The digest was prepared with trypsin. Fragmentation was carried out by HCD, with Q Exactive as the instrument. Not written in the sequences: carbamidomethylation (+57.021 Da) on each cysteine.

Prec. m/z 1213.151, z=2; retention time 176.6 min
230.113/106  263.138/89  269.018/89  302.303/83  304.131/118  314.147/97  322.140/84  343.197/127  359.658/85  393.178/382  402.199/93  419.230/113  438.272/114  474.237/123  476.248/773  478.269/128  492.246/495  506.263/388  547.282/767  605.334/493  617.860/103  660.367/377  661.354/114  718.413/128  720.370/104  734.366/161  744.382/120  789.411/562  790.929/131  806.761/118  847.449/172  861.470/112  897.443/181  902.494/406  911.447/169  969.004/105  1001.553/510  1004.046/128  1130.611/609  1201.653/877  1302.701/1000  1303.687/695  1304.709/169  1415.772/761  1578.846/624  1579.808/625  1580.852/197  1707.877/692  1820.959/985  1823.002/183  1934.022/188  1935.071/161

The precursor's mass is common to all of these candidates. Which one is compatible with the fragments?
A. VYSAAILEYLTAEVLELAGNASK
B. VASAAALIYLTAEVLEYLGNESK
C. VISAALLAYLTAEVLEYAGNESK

Chosen: A (VYSAAILEYLTAEVLELAGNASK). Matched b and y ions per candidate: 20 for A, 0 for B and 0 for C.

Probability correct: 0.99
Peak annotations: internal SAA at 230.113 | b2 at 263.138 | internal YSA-H2O at 304.131 | internal AGNA at 314.147 | internal YSA at 322.140 | internal SAAI at 343.197 | internal YSAA at 393.178 | y4-NH3 at 402.199 | y4 at 419.230 | b5-H2O at 474.237 | y5 at 476.248 | b5 at 492.246 | y6 at 547.282 | b6 at 605.334 | y7 at 660.367 | b7 at 718.413 | y8 at 789.411 | b8 at 847.449 | y9 at 902.494 | y10 at 1001.553 | y11 at 1130.611 | y12 at 1201.653 | y13 at 1302.701 | y14 at 1415.772 | y15 at 1578.846 | y16 at 1707.877 | y17 at 1820.959 | y18 at 1934.022